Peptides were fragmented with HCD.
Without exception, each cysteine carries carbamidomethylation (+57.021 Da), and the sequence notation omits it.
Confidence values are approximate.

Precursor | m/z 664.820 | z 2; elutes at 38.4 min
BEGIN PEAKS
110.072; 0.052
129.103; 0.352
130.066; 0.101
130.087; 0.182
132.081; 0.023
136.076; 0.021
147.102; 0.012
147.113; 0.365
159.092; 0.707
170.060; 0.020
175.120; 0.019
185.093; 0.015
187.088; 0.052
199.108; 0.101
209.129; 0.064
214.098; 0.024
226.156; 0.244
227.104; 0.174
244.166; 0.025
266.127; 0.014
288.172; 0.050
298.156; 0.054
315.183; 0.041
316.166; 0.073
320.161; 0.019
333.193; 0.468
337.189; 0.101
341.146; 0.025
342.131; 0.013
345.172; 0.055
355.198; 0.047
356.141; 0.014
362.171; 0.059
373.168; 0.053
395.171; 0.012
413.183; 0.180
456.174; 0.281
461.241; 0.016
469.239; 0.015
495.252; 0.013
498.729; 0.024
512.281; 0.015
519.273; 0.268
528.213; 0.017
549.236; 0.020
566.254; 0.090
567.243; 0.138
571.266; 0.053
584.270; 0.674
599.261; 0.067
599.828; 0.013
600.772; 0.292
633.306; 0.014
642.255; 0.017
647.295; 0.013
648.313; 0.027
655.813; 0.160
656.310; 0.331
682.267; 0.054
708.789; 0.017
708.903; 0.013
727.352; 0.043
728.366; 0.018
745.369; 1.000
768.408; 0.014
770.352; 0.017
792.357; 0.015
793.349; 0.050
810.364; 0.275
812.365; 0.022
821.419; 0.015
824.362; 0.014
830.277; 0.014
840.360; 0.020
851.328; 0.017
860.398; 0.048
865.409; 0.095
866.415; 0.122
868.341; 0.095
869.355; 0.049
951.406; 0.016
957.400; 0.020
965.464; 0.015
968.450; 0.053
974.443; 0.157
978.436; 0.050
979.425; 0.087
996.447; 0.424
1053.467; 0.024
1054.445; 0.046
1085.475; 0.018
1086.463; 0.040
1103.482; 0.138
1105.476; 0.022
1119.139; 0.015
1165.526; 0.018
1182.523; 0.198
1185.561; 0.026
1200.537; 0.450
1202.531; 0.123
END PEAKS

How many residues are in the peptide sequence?
Number of residues: 10.

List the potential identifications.
KPENDPEWWK
Probability: 99%

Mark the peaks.
y1-H2O 129.103 | y1-NH3 130.087 | y1 147.113 | imm(W) 159.092 | internal-PE-CO 199.108 | b2-NH3 209.129 | b2 226.156 | internal-PE 227.104 | y2-H2O 315.183 | y2-NH3 316.166 | y2 333.193 | b3-H2O 337.189 | internal-PEN 341.146 | internal-DPE 342.131 | internal-WW-CO 345.172 | b3 355.198 | internal-WW 373.168 | internal-PEW-H2O 395.171 | internal-PEW 413.183 | internal-PEND 456.174 | b4 469.239 | b8 2+ 498.729 | y3 519.273 | internal-DPEW 528.213 | b5-H2O 566.254 | b5-NH3 567.243 | b5 584.270 | internal-PEWW 599.261 | y9 2+ 600.772 | y4 648.313 | parent-H2O 2+ 655.813 | parent-NH3 2+ 656.310 | internal-PENDPE 682.267 | y5-H2O 727.352 | y5 745.369 | b7-H2O 792.357 | b7 810.364 | y6 860.398 | a8 968.450 | y7 974.443 | b8-H2O 978.436 | b8-NH3 979.425 | b8 996.447 | y8-H2O 1085.475 | y8-NH3 1086.463 | y8 1103.482 | b9 1182.523 | y9 1200.537

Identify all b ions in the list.
b2, b3, b4, b5, b7, b8 and b9.

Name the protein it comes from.
SH2/SH3 adapter protein NCK1 (NCK1, P16333), residues 222 to 231 (other genes whose proteins hold it: 1).

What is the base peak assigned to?
Peak m/z 745.369 -> y5: the last 5 residues (PEWWK), charge 1+.